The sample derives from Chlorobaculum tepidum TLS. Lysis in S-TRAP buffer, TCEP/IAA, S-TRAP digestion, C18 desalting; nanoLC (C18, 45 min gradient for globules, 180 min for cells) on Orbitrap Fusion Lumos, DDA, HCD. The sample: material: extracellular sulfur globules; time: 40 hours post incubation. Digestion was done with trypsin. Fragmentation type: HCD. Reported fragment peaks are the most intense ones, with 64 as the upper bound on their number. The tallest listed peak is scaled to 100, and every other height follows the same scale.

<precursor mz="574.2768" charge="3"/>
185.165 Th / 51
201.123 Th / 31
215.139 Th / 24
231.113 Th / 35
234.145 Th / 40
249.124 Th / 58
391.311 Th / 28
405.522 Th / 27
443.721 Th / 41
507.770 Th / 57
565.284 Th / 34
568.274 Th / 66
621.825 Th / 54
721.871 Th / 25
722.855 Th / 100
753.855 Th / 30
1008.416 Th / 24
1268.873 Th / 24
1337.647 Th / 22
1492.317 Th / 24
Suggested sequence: EFSDIDKAPEERER (0.90)
Modified residues: none | Theoretical neutral mass: 1719.8064 Da | Precursor error: +1.3 ppm | Share of listed intensity explained: 52% | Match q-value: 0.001 | Protein's organism: Chlorobaculum tepidum
Peak annotations: 249.124 (a_2); 443.721 (y_7++); 507.770 (y_8++); 565.284 (y_9++); 568.274 (prec-H2O+++); 621.825 (y_10++); 722.855 (y_12++)